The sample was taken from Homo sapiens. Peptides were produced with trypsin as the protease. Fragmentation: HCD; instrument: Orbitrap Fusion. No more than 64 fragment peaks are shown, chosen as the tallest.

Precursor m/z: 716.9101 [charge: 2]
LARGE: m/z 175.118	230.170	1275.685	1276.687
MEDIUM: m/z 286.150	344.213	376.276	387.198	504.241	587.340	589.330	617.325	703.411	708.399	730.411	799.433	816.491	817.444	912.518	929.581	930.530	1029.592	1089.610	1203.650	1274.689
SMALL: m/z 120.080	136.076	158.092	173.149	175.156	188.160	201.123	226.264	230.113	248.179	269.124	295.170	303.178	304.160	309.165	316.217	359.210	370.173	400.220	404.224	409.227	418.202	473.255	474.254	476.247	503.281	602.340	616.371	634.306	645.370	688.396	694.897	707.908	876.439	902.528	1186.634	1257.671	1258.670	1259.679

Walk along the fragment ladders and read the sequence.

Neutral precursor mass: 1431.806 Da, from m/z 716.9101 at charge 2+.

Stepping through the y ions from the C-terminus, beginning from water plus a proton (19.018):
y1 175.118: +156.100 = R
y2 303.178: +128.060 = Q
y3 404.224: +101.046 = T
y5 616.371: +212.147 = a gap that fits L/I + V (order open)
y6 703.411: +87.040 = S
y7 816.491: +113.080 = L/I
y8 929.581: +113.090 = L/I
y9 1089.610: +160.029 = C(+57.02)
From the final y ion to the full peptide (MH+): 343.20 = N with the terminal +229.16

For the b series, read from the N-terminus and start from a proton (1.007):
b1 344.213: +343.206 = N with the terminal +229.16
b2 504.241: +160.028 = C(+57.02)
b3 617.325: +113.084 = L/I
b4 730.411: +113.086 = L/I
b5 817.444: +87.033 = S
b6 930.530: +113.086 = L/I
b7 1029.592: +99.062 = V
What is left from the last b ion to MH+ less water: 385.21 = a gap, not read here

Spectrum assigned to [+229.1629]-NC[+57.0215]IISLVTQR (calc. 1431.807 Da). The ladders do not distinguish L from I.

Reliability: firm, 99%
Labelled peaks:
y1+: 175.118
y2+: 303.178
y3+: 404.224
y5+: 616.371
y6+: 703.411
y7+: 816.491
y8+: 929.581
y9+: 1089.610
b1+: 344.213
b2+: 504.241
b3+: 617.325
b4+: 730.411
b5+: 817.444
b6+: 930.530
b7+: 1029.592
y1-NH3+: 158.092
y2-NH3+: 286.150
y3-NH3+: 387.198
b5-H2O+: 799.433
b6-H2O+: 912.518
a1+: 316.217
a2+: 476.247
a3+: 589.330
a6+: 902.528
parent-H2O++: 707.908
parent-NH3++: 708.399
internal-IS: 201.123
internal-TQ: 230.113
whole tag: 230.170